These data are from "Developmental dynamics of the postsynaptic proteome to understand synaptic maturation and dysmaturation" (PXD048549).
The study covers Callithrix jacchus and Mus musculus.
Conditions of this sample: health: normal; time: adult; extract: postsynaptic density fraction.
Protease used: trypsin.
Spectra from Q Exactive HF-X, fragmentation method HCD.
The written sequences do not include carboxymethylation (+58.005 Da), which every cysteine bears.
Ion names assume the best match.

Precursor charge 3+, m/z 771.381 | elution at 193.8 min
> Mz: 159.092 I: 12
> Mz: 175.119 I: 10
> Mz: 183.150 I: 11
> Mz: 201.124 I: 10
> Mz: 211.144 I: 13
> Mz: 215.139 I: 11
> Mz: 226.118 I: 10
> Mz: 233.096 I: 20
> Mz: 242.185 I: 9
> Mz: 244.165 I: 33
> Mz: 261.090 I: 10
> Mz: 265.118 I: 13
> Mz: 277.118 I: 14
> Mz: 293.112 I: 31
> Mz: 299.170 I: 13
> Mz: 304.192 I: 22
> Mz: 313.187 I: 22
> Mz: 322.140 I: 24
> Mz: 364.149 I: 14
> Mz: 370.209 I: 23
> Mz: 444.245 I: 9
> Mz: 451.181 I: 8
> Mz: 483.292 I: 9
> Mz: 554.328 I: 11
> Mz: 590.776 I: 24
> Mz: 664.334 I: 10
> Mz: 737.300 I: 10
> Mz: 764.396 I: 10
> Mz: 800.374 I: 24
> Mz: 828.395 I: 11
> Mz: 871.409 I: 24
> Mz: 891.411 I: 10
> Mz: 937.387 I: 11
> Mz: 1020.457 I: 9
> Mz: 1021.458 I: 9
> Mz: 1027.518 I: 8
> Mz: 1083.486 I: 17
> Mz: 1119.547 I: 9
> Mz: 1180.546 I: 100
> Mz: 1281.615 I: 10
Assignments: [(244.165, "y2"), (444.245, "y4"), (800.374, "y8"), (871.409, "y9"), (1083.486, "y11"), (1180.546, "y12"), (590.776, "y12²⁺"), (322.140, "b3"), (451.181, "b4"), (891.411, "b9"), (226.118, "internal-APG"), (242.185, "internal-LK"), (265.118, "internal-YE-CO"), (293.112, "internal-YE"), (299.170, "internal-GIQ"), (313.187, "internal-IQA"), (364.149, "internal-AYE"), (370.209, "internal-AGIQ")]
Best hit: SAYEAGIQALKPPDAPGSDEAPK - 0.90
Modified residues: none; Elemental formula: C101H158N26O36; Calculated monoisotopic mass: 2311.1332 Da; Matched intensity: 62%; Organism: Callithrix jacchus